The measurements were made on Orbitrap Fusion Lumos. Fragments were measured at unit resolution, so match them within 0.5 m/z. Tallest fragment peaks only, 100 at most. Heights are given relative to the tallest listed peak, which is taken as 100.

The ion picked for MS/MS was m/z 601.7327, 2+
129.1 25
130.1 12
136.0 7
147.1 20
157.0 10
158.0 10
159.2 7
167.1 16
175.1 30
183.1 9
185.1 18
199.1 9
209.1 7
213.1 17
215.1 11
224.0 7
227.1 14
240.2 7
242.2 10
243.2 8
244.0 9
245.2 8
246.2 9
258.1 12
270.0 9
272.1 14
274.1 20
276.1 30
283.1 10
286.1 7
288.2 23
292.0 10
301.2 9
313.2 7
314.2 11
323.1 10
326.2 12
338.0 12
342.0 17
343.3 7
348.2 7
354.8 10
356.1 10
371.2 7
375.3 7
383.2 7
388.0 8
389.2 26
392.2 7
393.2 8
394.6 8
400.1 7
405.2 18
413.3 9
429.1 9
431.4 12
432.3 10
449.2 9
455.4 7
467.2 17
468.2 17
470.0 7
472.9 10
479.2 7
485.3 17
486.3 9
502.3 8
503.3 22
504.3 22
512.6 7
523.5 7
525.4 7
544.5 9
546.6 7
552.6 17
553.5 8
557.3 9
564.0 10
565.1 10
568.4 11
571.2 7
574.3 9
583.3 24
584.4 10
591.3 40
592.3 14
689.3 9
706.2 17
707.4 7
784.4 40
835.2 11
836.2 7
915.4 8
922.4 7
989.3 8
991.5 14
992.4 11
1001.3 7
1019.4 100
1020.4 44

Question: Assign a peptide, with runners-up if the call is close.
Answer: IS(+79.97)SEDGEETR
ID confidence: 95%
Lower-ranked matches: ISS(+79.97)EDGEETR (prob. 5%)
The peaks do not settle the modification site.

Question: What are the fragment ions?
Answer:
  591.3 y5
  175.1 y1
  276.1 y2
  405.2 y3
  706.2 y6
  592.3 y5 13C
  835.2 y7
  689.3 y6-NH3
  183.1 b2-H3PO4
  571.2 b6-H3PO4
  707.4 y6 13C
  922.4 y8
  479.2 b4-H2O
  836.2 y7 13C

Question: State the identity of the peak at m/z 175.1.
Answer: It is y1 at m/z 175.1: the last residue (R), charge 1+.